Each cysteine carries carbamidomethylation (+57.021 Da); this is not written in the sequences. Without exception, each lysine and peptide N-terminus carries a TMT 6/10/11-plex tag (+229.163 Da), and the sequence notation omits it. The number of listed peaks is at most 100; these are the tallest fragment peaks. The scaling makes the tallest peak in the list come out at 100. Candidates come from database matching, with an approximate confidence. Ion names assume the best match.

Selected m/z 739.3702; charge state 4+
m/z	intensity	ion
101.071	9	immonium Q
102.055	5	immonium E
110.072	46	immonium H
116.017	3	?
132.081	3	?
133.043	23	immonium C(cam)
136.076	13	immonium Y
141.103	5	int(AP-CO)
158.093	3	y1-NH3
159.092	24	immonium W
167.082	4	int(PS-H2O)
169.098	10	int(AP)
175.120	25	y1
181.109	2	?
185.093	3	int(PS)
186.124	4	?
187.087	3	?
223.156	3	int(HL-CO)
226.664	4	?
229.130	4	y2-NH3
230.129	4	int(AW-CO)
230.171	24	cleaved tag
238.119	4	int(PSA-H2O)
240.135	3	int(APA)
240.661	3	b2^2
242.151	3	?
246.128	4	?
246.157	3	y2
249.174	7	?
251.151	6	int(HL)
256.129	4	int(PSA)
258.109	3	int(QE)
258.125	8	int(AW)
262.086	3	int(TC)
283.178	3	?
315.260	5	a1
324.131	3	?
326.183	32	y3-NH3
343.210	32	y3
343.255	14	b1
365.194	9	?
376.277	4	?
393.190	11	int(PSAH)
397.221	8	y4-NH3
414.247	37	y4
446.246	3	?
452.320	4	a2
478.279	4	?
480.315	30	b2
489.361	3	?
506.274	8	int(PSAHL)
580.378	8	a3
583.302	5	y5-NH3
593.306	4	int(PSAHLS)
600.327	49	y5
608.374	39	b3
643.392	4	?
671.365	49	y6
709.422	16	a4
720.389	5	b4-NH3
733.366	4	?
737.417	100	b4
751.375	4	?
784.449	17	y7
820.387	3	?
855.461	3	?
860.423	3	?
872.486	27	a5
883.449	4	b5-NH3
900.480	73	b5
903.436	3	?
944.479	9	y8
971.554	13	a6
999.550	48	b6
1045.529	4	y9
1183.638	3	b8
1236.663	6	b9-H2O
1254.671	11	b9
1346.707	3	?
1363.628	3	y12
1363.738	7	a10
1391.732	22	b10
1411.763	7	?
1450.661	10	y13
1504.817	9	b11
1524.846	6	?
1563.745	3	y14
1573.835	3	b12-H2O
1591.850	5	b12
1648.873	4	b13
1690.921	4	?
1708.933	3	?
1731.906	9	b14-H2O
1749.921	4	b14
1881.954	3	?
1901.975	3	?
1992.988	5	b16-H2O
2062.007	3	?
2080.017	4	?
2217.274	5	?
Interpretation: LHQEYVPSAHLSGTCTCLAWAPAR, 99%
Mods: only the fixed ones
Calculated mass: 2953.4530 Da
Mass error: -0.4 ppm
Protein's organism: Homo sapiens
Order taken from the database: P7-S8

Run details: The sample was prepared from Homo sapiens. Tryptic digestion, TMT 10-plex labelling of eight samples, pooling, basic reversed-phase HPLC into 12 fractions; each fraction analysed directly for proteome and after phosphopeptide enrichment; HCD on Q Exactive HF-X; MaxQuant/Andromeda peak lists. Conditions of this sample: strain: iPSC line with NKX2-1 GFP and SFTPC tdTomato reporters; material: iPSC-derived alveolar epithelial type 2 cells; genotype: doxycycline-inducible KRAS G12D in AAVS1; extract: whole proteome; tmt mix: doxycycline vs vehicle. Proteolysis was carried out with trypsin. Instrument for these spectra: Q Exactive HF-X. Multiply charged fragments may be listed at their singly charged m/z, since the data were charge-deconvoluted.